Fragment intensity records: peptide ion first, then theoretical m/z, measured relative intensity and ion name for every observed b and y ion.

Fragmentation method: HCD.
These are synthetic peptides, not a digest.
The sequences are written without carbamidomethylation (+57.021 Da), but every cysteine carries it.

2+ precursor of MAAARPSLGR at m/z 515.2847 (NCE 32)
175.119	40	y1
203.085	41	b2
232.140	5	y2
265.158	2	y5++
274.122	28	b3
343.209	4	y6++
345.159	6	b4
345.224	2	y3
378.727	4	y7++
414.246	9	y8++
432.257	2	y4
449.764	9	y9++
501.260	27	b5
529.309	100	y5
598.313	1	b6
685.345	3	b7
798.429	7	b8
855.451	26	b9
898.522	2	y9

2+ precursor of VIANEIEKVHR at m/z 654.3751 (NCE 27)
175.119	18	y1
213.160	29	b2
284.197	8	b3
312.178	18	y2
398.240	3	b4
411.246	12	y3
455.759	4	y7++
512.780	24	y8++
527.282	12	b5
539.341	16	y4
548.299	100	y9++
604.841	31	y10++
640.366	3	b6
668.384	26	y5
769.409	3	b7
781.468	28	y6
897.504	3	b8
910.510	13	y7
996.572	7	b9
1024.553	21	y8
1095.591	56	y9
1133.631	9	b10

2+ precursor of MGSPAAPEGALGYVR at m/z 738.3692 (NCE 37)
175.119	10	y1
189.069	4	b2
274.187	1	y2
276.101	4	b3
444.191	3	b5
481.259	8	y9++
494.272	7	y4
607.356	5	y5
678.393	2	y6
735.415	23	y7
864.457	9	y8
961.510	100	y9
1032.547	22	y10
1103.584	13	y11
1200.637	9	y12
1344.691	2	y14

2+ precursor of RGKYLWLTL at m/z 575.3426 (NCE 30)
132.102	11	y1
233.150	100	y2
309.690	2	b5++
342.225	3	b3
346.234	9	y3
402.729	31	b6++
459.271	74	b7++
505.288	7	b4
509.795	46	b8++
532.313	3	y4
618.372	36	b5
804.452	46	b6
917.536	74	b7
1018.583	6	b8

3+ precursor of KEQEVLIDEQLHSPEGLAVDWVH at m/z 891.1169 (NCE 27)
156.077	100	y1
255.145	15	y2
258.145	5	b2
386.203	5	b3
441.224	14	y3
515.246	5	b4
556.251	10	y4
561.783	2	y10++
606.809	2	b10++
614.314	13	b5
655.320	4	y5
673.828	13	y12++
726.357	5	y6
727.398	10	b6
730.370	3	y13++
731.880	26	b12++
775.396	43	b13++
794.399	3	y14++
839.441	3	y7
840.483	10	b7
858.921	10	y15++
888.444	7	b15++
896.462	5	y8
916.434	11	y16++
916.955	13	b16++
955.509	10	b8
972.976	8	y17++
973.497	19	b17++
1009.015	10	b18++
1025.505	2	y9
1029.518	15	y18++
1058.550	8	b19++
1079.052	8	y19++
1084.552	3	b9
1116.063	31	b20++
1122.558	33	y10
1143.574	7	y20++
1207.603	7	y21++
1209.103	11	b21++
1209.590	24	y11
1212.611	6	b10
1258.637	15	b22++
1272.124	7	y22++
1325.695	7	b11
1346.649	2	y12